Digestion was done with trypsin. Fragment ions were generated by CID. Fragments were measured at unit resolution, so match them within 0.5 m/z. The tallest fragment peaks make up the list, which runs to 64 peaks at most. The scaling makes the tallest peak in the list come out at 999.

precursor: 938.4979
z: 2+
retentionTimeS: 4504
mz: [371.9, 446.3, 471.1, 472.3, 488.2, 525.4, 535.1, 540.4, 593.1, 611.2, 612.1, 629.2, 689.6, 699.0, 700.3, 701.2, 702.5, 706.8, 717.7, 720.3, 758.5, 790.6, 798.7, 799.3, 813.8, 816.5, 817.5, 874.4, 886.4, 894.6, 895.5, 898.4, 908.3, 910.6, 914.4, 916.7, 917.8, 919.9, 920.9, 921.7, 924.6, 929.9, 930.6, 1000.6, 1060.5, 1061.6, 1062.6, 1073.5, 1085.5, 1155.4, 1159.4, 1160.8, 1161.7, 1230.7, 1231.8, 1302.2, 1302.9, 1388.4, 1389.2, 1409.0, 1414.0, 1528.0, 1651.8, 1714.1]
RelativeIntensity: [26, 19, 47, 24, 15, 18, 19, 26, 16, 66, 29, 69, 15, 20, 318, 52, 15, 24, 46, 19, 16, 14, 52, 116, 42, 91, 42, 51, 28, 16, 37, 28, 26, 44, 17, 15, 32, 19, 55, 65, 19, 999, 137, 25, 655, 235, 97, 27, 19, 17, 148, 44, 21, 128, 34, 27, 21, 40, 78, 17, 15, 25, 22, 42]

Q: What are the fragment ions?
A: y(4) at 446.3; y(9) at 1060.5; y(10) at 1159.4; y(11) at 1230.7; y(16)²⁺ at 874.4; b(8) at 816.5; b(4)-NH3 at 471.1; b(6)-NH3 at 629.2; b(7)-NH3 at 700.3; b(8)-NH3 at 799.3; b(9)-H2O at 895.5; p-H2O²⁺ at 929.9; b(7)-NH3 iso1 at 701.2; y(9) iso1 at 1061.6; y(11) iso1 at 1231.8

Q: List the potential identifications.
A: QPYVSAAVPQEIFDAIK
Assignment confidence: 99%

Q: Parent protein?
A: Polyribonucleotide nucleotidyltransferase (pnp, A0A1M6CEG3, Butyrivibrio fibrisolvens), residues 229 to 245.

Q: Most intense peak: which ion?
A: The peak at m/z 929.9 comes from p-H2O²⁺, that is, the whole peptide after loss of water.

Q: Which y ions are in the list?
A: y4, y9, y10, y11 and y16.

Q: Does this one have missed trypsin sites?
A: No.